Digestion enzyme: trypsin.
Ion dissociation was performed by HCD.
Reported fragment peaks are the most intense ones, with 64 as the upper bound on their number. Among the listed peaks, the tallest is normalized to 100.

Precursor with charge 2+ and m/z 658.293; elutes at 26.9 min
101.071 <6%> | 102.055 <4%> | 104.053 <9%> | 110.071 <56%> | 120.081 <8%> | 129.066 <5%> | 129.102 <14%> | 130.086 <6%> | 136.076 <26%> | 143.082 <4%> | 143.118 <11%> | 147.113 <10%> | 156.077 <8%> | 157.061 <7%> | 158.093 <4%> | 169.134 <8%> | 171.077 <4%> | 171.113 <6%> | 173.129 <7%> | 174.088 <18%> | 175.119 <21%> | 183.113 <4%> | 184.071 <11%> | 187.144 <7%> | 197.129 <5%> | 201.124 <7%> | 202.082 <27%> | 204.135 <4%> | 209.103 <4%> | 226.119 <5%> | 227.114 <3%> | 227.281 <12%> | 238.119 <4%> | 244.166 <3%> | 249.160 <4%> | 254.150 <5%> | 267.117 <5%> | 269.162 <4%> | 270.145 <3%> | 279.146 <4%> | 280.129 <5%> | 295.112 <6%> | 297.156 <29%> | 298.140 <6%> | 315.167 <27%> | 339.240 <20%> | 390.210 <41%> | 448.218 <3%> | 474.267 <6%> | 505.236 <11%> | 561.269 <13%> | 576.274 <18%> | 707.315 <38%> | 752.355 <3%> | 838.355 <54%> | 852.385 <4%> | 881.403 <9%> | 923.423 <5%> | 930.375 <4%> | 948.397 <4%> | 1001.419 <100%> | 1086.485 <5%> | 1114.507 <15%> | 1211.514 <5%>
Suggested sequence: NSIYMMADSGAR
Reliability: high
Theoretical neutral mass: 1314.5697 Da | Share of listed intensity explained: 63% | Specificity: one end was not made by the enzyme | Order not fixed by the main ion series: N1-S2, S9-A11
Ions assigned:
175.119  y1+
390.210  y4+
505.236  y5+
576.274  y6+
707.315  y7+
838.355  y8+
1001.419  y9+
1114.507  y10+
202.082  b2+
315.167  b3+
158.093  y1-NH3+
280.129  y6-NH3++
184.071  b2-H2O+
297.156  b3-H2O+
298.140  b3-NH3+
174.088  a2+
101.071  GA-CO internal
129.066  GA internal
173.129  SI-CO internal
183.113  SI-H2O internal
201.124  SI internal
267.117  YM-CO internal
295.112  YM internal
104.053  immonium M
136.076  immonium Y